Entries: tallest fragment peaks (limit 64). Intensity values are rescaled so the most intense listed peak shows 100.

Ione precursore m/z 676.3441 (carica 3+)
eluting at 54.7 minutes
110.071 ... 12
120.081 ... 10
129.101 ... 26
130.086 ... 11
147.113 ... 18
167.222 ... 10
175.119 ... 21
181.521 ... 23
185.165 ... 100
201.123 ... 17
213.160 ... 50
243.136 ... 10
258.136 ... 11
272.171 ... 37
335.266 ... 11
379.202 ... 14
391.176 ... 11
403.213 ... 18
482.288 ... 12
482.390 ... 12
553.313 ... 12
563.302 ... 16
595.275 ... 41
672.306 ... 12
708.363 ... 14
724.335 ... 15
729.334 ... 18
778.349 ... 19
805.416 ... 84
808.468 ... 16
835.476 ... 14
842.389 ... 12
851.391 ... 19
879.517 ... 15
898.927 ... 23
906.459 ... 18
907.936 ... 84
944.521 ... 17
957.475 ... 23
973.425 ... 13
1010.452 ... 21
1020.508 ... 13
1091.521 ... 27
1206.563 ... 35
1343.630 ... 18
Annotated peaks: y1 +K 147.113, y3 +TM 379.202, y5 +TD 595.275, y6 +I 708.363, y7 +P 805.416, y7(2+) 403.213, y8 +T 906.459, y9 +N 1020.508, y11 +DA 1206.563, y12 +H 1343.630, y15(2+) +EQT 851.391, y16(2+) +L 907.936, y17(2+) +V 957.475, b2 +IV 213.160, y1-H2O 129.101, y1-NH3 130.086, y14-NH3(2+) 778.349, y15-H2O(2+) 842.389, y16-H2O(2+) 898.927, a2 185.165, internal-LE 243.136, Imm-H 110.071
Proposed sequence: IVLEQTHDANTPITDTMK, 0.99
Modifications: none
Calculated mass: 2026.0041 Da
Intensity explained: 64%
Bond coverage: 12 of 17
Source protein: Superoxide dismutase [Fe] (SOD2, A0A125YNW0)
Organism: Toxoplasma gondii
Neutral mass: 2026.010 Da
Residues whose order the peaks leave open: E4-T6, D8-A9, T14-D15, T16-M17

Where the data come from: The sample was obtained from Toxoplasma gondii ME49. Sample conditions: strain: ME49; extract: in-gel tryptic digest. The sample was digested using trypsin. These spectra were measured on Orbitrap Eclipse.